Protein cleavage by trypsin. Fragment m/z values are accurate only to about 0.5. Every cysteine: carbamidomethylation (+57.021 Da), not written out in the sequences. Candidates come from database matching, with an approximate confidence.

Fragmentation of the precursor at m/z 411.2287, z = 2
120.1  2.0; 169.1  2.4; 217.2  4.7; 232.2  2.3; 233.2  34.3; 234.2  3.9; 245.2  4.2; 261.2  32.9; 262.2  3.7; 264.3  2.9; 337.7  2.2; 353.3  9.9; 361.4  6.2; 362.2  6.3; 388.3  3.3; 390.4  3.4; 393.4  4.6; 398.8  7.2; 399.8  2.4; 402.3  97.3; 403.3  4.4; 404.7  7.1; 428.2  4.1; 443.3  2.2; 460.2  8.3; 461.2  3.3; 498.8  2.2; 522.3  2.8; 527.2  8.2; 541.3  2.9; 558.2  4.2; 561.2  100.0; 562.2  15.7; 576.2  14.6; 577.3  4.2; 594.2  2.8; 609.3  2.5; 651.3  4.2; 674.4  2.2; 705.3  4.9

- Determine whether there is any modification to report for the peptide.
  No, nothing to report.

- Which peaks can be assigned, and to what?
  y(2) +GR at 232.2, y(3) +E at 361.4, y(4) +V at 460.2, y(5) +T at 561.2, y(6) +I at 674.4, y(6)^2 at 337.7, b(2) +FI at 261.2, b(3) +T at 362.2, a(2) at 233.2, prec-H2O^2 at 402.3, y(5) M+1 at 562.2

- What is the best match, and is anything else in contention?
  FITVEGR [0.99]

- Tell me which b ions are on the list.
  b2 and b3.

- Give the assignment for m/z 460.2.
  m/z 460.2 is y(4): the last 4 residues (VEGR), charge 1+.

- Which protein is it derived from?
  inositol-polyphosphate 5-phosphatase (CGI_10028824, K1RGE0), residues 101 to 107; number of other genes with the same peptide: 1.

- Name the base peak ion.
  That peak, m/z 561.2, is y(5): the last 5 residues (TVEGR), charge 1+.